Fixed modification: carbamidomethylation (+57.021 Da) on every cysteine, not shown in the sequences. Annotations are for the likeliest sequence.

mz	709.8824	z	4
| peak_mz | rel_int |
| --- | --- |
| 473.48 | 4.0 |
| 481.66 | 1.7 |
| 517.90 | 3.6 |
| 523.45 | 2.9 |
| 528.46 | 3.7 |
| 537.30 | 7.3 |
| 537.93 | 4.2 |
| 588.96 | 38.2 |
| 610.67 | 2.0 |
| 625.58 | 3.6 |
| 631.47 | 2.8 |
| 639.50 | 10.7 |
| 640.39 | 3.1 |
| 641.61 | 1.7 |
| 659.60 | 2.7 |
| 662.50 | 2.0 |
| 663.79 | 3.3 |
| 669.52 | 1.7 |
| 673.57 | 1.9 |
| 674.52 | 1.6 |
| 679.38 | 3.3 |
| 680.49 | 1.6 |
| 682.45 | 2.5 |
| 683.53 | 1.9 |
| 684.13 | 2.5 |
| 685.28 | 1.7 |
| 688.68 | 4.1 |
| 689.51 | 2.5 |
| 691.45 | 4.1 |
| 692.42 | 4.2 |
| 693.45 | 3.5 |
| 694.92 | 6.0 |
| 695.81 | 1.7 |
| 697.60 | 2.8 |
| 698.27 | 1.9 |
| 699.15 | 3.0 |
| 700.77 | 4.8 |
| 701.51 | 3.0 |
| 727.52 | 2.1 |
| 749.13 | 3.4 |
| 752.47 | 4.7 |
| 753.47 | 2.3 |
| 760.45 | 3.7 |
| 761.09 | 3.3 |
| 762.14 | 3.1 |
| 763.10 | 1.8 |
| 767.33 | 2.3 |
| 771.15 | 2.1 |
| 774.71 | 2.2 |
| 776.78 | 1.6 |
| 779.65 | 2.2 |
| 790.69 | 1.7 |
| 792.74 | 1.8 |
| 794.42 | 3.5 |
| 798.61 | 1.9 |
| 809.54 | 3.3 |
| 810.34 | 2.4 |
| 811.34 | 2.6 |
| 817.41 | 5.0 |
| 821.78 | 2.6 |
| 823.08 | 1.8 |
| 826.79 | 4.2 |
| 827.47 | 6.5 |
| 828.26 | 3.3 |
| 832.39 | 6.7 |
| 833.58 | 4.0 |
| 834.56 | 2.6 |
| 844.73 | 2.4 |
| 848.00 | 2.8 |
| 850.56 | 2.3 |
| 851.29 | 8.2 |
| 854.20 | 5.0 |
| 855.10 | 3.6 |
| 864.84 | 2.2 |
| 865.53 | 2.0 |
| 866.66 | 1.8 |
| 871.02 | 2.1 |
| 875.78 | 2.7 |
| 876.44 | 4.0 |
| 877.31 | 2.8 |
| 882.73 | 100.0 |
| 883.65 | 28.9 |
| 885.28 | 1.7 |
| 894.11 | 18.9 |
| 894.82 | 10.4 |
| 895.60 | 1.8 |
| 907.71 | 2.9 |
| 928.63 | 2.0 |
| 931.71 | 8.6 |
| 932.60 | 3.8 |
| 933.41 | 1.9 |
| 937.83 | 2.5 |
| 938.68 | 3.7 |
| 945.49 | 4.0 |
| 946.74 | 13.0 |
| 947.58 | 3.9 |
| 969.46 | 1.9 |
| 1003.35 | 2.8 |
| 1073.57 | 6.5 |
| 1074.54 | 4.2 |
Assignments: 588.96 -> y15(3+); 639.50 -> y11(2+); 832.39 -> b8; 833.58 -> b8 M+1; 882.73 -> y15(2+); 945.49 -> b9; 946.74 -> y16(2+); 1073.57 -> b10; 1074.54 -> b10 M+1
Suggested sequence: KLGVSDTMLQPFLEGWPLHQVIEAK 0.99
Monoisotopic mass: 2835.4993 Da
Intensity explained: 37%
Cleavages seen: 4 of 24
Protein's organism: Magallana gigas
Neutral mass: 2835.500 Da
Residues whose order the peaks leave open: K1-M8, P11-E14, G15-K25

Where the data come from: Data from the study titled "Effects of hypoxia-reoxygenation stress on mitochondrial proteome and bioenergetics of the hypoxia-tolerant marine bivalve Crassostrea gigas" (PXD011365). Sample: Magallana gigas. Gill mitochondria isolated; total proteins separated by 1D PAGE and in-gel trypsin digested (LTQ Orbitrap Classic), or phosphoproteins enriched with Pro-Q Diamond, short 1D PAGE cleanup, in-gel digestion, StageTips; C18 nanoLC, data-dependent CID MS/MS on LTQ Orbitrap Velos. Sample conditions: material: gill mitochondria; extract: phosphoprotein-enriched mitochondrial proteins. Proteolysis was carried out with trypsin. Peptide fragmentation: CID. Fragment tolerance: 0.5 m/z.